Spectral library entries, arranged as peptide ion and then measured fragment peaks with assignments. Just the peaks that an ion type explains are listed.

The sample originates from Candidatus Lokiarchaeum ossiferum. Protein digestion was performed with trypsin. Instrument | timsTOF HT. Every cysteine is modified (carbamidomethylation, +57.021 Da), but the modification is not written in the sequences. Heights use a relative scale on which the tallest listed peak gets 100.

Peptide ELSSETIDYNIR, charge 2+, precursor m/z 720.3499
```text
* 1197.564 = 29 y10
* 1110.542 = 19 y9
* 894.469 = 95 y7
* 793.420 = 56 y6
* 711.353 = 14 parent-H2O++
* 680.337 = 100 y5
* 590.284 = 14 y10-H2O++
* 565.306 = 29 y4
* 528.230 = 13 b5-H2O
* 405.158 = 8 SSET internal
* 402.242 = 11 y3
* 215.138 = 10 a2
```
Assignment confidence: confident

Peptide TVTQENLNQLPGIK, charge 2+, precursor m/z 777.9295
```text
* 1253.689 = 17 y11
* 1124.543 = 19 b10-NH3
* 900.445 = 38 b8
* 769.453 = 39 y7
* 769.425 = 51 parent-NH3++
* 677.874 = 37 y12++
* 673.320 = 24 b6
* 669.361 = 31 y12-NH3++
* 655.298 = 22 b6-H2O
* 618.835 = 21 y11-NH3++
* 618.344 = 22 y11-H2O++
* 559.271 = 34 b5
* 541.258 = 17 b5-H2O
* 527.358 = 35 y5
* 414.271 = 100 y4
* 302.167 = 19 b3
```
Assignment confidence: confident